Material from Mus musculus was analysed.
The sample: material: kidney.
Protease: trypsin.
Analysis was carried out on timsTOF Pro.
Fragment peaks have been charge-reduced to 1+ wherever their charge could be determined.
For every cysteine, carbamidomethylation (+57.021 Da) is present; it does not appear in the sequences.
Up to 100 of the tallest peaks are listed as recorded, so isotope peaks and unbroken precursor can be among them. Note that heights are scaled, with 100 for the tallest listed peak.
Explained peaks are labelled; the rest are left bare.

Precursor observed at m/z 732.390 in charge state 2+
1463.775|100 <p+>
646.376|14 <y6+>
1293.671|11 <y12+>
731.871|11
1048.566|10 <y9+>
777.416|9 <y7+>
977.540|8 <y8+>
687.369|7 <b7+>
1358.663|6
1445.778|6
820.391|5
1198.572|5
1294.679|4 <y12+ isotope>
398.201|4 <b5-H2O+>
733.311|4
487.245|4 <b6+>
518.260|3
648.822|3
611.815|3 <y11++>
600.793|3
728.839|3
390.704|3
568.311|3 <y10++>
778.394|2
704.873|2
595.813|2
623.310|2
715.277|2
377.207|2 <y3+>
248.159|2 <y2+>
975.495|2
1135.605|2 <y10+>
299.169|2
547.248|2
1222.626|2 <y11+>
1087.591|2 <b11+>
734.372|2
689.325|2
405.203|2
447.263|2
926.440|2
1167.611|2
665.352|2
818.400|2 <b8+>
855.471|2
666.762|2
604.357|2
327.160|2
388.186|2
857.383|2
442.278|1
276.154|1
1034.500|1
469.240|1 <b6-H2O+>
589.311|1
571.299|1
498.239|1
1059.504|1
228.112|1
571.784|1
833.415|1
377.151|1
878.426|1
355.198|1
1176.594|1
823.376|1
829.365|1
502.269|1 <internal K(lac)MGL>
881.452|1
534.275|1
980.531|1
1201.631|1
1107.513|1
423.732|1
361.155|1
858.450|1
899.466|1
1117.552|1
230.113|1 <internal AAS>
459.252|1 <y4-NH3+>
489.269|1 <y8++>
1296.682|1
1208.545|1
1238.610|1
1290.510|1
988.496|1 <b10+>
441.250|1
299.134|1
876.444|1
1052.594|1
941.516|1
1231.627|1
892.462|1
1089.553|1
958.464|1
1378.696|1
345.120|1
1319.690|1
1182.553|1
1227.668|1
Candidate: VAASSAK(lac)MGLVETK
Match confidence: probable, 90%
Other possibilities: none
Mods: lactylation on K7
Monoisotopic mass: 1462.7701 Da
Intensity explained: 59%
Backbone bonds with an ion: 10 of 13
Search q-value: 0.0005
From protein: Methylglutaconyl-CoA hydratase, mitochondrial (Auh, Q9JLZ3)
Location: 173-186
Taxon: Mus musculus
Measured neutral mass: 1462.765 Da